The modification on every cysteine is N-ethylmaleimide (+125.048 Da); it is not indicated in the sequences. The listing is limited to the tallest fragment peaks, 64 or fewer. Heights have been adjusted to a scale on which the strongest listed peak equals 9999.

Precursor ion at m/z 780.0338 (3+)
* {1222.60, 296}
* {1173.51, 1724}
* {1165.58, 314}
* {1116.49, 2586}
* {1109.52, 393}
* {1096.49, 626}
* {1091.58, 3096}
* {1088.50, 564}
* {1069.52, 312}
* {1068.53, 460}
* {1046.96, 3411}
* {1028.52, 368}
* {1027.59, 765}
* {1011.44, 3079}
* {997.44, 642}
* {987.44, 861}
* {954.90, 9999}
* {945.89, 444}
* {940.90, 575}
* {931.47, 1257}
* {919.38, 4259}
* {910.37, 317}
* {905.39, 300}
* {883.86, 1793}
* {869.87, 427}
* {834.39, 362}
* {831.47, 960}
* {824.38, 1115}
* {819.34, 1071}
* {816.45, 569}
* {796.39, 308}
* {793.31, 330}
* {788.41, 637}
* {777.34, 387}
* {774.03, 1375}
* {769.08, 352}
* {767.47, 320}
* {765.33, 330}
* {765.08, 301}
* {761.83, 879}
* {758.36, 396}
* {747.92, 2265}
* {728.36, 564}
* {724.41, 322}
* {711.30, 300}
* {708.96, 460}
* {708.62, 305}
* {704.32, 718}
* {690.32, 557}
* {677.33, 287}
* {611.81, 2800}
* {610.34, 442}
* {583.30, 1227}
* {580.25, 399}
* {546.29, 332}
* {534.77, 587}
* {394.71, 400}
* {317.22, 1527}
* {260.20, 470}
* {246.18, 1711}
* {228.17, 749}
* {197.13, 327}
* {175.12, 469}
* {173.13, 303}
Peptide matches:
1) YRMEMLYEGPHDDEAAIAVK 0.99
Modifications: none; Formula: C102H156N26O33S2; Intensity explained: 71%; Cleavages seen: 16 of 19; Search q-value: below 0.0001; Source protein: Eukaryotic translation elongation factor 2 (eEF2, P13060); Neutral mass: 2337.080 Da
Assignments: b16^2 = 954.90 | b15^2 = 919.38 | b18^2 = 1046.96 | b17^2 = 1011.44 | y12^2 = 611.81 | b8 = 1116.49 | b14^2 = 883.86 | b9 = 1173.51 | y2 = 246.18 | y3 = 317.22 | parent-18^3 = 774.03 | y9 = 931.47 | y11^2 = 583.30 | b6 = 824.38 | b13^2 = 819.34 | b12^2 = 761.83 | b7 = 987.44 | y2-18 = 228.17 | b11^2 = 704.32 | b19^2 = 1096.49 | y10^2 = 534.77 | y8 = 816.45 | a8 = 1088.50 | y10 = 1068.53 | b16-18^2 = 945.89 | b4 = 580.25 | b15-18^2 = 910.37 | y11 = 1165.58 | b5 = 711.30 | y12 = 1222.60

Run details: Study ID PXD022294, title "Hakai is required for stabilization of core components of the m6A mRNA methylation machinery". organism=Drosophila melanogaster. Conditions of this sample: strain: S2R+; material: cells; genotype: control knockdown (lacZ dsRNA). The protein sample was treated with trypsin for digestion. Instrument and fragmentation method: Q Exactive Plus, HCD.